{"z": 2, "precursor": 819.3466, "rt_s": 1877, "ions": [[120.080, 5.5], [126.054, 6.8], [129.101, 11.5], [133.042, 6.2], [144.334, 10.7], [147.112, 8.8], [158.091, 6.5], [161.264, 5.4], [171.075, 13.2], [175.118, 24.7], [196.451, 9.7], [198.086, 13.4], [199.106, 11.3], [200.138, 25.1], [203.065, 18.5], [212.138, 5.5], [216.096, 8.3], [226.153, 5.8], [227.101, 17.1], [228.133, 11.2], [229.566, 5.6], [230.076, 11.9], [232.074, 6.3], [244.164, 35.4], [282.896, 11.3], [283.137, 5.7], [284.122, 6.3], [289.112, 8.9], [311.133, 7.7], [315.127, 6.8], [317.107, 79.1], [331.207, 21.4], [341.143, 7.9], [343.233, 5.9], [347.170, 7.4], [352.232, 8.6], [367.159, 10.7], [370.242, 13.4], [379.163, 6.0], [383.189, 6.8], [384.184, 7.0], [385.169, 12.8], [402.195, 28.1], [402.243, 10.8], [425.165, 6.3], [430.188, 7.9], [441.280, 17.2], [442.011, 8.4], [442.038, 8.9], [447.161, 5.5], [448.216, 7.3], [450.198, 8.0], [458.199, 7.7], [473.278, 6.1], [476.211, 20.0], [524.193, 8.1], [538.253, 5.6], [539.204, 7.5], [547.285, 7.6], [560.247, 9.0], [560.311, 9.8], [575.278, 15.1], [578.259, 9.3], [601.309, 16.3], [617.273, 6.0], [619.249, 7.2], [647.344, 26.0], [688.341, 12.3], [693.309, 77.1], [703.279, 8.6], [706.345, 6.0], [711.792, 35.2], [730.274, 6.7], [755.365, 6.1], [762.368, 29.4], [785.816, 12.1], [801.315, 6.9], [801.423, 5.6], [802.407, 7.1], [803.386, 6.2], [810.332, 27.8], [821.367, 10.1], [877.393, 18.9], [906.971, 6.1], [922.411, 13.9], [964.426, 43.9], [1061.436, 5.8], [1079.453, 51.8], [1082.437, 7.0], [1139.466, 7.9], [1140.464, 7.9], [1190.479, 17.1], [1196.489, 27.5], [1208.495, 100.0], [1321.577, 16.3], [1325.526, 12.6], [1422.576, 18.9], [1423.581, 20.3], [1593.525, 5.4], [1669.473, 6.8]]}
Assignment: SDNIEDSDDSSAAGVR (0.99)
Chemical formula: C62H100N20O32
Calculated monoisotopic mass: 1636.6813 Da
Matched intensity: 40%
Bond coverage: 13 of 15
Protein match: Nuclear GTPase SLIP-GC-like (LOC115575308, A0A671Y207)
Location: 430-445
Neutral mass: 1636.679 Da
Order not fixed by the main ion series: S1-D2, G14-V15
Matched peaks: y1 +R (175.118), y3 +GV (331.207), y4 +A (402.243), y5 +A (473.278), y6 +S (560.311), y7 +S (647.344), y8 +D (762.368), y9 +D (877.393), y10 +S (964.426), y11 +D (1079.453), y12 +E (1208.495), y13 +I (1321.577), b2 +SD (203.065), b3 +N (317.107), b4 +I (430.188), y1-NH3 (158.091), y11-H2O (1061.436), y12-H2O (1190.479), a3 (289.112), a4 (402.195), precursor-H2O(2+) (810.332), internal AGV (228.133)

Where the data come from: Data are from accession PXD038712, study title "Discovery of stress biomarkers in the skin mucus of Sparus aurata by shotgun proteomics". Source organism: Sparus aurata. Sample conditions: material: skin mucus; treatment: repeated net-handling. Peptides were generated by digestion with trypsin. Measurements were performed with Q Exactive as the instrument.